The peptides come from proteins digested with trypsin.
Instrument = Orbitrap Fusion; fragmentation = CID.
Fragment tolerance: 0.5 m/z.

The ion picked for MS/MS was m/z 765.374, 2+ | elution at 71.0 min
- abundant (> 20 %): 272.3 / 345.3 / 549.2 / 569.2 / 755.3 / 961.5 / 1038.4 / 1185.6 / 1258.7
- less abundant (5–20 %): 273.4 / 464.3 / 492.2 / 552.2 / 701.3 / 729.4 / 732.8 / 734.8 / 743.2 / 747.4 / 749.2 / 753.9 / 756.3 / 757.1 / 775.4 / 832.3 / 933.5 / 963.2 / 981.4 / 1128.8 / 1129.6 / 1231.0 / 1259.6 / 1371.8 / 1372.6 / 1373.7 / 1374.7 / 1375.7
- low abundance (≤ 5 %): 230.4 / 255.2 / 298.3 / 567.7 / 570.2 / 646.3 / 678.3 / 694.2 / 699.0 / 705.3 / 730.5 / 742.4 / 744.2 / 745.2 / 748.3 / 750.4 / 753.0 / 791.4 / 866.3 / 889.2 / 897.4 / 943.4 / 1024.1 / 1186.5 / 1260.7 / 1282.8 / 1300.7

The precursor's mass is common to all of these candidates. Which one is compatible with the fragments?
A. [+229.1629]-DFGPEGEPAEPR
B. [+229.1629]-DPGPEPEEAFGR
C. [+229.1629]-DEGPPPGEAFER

Answer: A, [+229.1629]-DFGPEGEPAEPR. The counts of b and y ions that match are 15 for A, 2 for B and 2 for C.

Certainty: 0.99
Assigned peaks:
255.2	y2-NH3
272.3	y2
345.3	b1
464.3	a2
492.2	b2
549.2	b3
552.2	y5-NH3
569.2	y5
570.2	y5 iso1
646.3	b4
747.4	a5
755.3	y7
775.4	b5
832.3	b6
866.3	y8-H2O
933.5	a7
943.4	b7-H2O
961.5	b7
981.4	y9
1038.4	y10
1185.6	y11
1186.5	y11 iso1
1258.7	b10
1259.6	b10 iso1